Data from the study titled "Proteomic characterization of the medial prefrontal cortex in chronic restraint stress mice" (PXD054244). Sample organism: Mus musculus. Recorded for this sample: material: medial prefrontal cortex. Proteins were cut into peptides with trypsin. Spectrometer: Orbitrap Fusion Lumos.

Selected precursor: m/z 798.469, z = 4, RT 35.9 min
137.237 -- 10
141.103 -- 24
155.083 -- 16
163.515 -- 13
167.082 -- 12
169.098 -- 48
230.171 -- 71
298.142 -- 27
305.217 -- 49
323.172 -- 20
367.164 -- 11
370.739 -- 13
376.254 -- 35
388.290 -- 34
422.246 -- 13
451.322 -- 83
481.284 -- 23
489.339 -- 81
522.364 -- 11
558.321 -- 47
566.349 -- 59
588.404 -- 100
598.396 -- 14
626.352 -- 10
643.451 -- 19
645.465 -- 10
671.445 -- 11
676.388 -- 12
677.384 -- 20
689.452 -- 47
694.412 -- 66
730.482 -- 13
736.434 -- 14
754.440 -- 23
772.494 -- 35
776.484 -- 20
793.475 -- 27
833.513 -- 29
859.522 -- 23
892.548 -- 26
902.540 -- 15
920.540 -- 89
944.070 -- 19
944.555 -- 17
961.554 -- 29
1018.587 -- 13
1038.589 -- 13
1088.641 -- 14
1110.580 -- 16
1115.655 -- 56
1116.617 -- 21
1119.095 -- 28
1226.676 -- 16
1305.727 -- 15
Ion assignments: y(1) 451.32, y(2) 566.35, y(3) 694.41, y(4) 793.48, y(6) 961.55, y(6) 2+ 481.28, y(7) 1018.59, y(8) 1115.66, y(8) 2+ 558.32, y(12) 2+ 944.07, b(1) 376.25, b(2) 489.34, b(3) 588.40, b(4) 689.45, b(5) 776.48, b(6) 833.51, b(7) 920.54, b(9) 1088.64, b(15) 2+ 1038.59, y(3)-H2O 676.39, y(3)-NH3 677.38, y(6)-NH3 944.56, y(9)-H2O 1226.68, b(4)-H2O 671.45, b(7)-H2O 902.54, a(7) 892.55, int. PA-CO 141.10, int. PG 155.08, int. PA 169.10, int. PAE 298.14, int. PGPA 323.17, int. PLK[TMTpro] 643.45, int. SPLK[TMTpro] 730.48, int. PLK[TMTpro]E 772.49, intact tag 305.22
Top candidate: [TMTpro]-ALVTSGSPAESPLK[TMTpro]EPGPAVQDK[TMTpro]
Match confidence: fairly high, 90%
Modifications: a TMTpro tag on the N-terminus, a TMTpro tag on K14 and a TMTpro tag on K23
Molecular formula: C123[13C]21H239N29[15N]6O44
Share of listed intensity explained: 77%
Taxon: Mus musculus